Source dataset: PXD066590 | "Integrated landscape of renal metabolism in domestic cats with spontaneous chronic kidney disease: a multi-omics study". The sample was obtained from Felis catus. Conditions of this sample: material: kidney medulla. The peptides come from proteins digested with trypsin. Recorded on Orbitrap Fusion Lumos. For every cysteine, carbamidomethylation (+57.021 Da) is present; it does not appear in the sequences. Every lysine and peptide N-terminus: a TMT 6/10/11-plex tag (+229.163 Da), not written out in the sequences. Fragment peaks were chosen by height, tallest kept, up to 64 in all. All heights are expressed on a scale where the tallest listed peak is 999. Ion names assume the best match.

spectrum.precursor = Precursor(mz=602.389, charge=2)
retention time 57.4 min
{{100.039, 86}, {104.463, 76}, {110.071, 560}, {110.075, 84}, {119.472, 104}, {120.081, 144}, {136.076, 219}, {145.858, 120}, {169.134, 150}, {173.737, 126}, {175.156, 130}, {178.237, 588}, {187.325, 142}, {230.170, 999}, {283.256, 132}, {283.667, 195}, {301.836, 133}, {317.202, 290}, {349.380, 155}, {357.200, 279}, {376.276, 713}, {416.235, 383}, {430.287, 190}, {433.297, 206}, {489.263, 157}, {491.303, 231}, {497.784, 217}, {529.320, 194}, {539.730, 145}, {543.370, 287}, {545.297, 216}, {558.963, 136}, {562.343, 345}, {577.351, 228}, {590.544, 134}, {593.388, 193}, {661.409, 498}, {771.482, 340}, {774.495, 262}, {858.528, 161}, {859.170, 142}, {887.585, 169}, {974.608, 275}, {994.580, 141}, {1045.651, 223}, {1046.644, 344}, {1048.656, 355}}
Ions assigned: {"cleaved tag": 230.170, "b1": 317.202, "y1": 376.276, "b2": 430.287, "y2": 433.297, "b3": 543.370, "y3": 562.343, "parent-H2O 2+": 593.388, "y4": 661.409, "b5": 771.482, "y5": 774.495, "y6": 887.585}
Peptide matches: {"SLIVEGK": 0.85, "SILVEGK": 0.10}
Theoretical neutral mass: 1202.7640 Da
Share of listed intensity explained: 39%
Precursor neutral mass: 1202.763 Da